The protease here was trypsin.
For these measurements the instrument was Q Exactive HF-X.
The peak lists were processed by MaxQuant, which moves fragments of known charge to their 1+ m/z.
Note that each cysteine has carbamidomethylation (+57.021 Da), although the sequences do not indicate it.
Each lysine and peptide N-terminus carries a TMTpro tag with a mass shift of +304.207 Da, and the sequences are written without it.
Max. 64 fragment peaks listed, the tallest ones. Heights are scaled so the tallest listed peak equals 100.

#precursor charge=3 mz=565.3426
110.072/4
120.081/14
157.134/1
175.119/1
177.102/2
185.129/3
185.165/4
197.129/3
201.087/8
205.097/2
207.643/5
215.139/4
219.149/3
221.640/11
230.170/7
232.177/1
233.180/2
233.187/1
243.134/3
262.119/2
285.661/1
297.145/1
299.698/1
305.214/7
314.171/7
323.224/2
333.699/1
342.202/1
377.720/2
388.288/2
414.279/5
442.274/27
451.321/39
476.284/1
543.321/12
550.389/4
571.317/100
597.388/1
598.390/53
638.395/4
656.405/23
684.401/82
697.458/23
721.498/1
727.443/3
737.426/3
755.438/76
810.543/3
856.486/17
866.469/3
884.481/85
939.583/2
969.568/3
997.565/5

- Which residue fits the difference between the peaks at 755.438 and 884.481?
  Between the peaks lies a gap of 129.043, matching glutamate (E), for which the residue mass is 129.043.

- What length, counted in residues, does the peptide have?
  It contains 9 residues.

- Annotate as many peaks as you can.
  y_1 +K (451.321) | y_2 +F (598.390) | y_2++ (299.698) | y_3 +V (697.458) | y_4 +I (810.543) | y_5 +E (939.583) | b_1 +H (442.274) | b_1++ (221.640) | b_2 +E (571.317) | b_3 +L (684.401) | b_4 +A (755.438) | b_5 +E (884.481) | b_6 +I (997.565) | b_3-H2O++ (333.699) | b_4-H2O (737.426) | b_5-H2O (866.469) | a_1 (414.279) | a_2 (543.321) | a_3 (656.405) | a_4 (727.443) | a_5 (856.486) | a_6 (969.568) | int(LA-CO) (157.134) | int(LA) (185.129) | int(AE) (201.087) | int(EL-CO) (215.139) | int(EL) (243.134) | int(ELA) (314.171) | int(EIV) (342.202) | Imm-H (110.072) | Imm-F (120.081) | cleaved tag (305.214)

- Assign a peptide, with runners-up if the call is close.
  HELAEIVFK
Certainty: 0.99

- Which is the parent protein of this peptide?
  Small ribosomal subunit protein uS17m (MRPS17, Q9Y2R5), residues 79 to 87.

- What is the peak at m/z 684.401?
  The m/z 684.401 peak is b_3, meaning the first 3 residues (HEL), charge 1+.

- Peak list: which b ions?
  b1, b2, b3, b4, b5 and b6.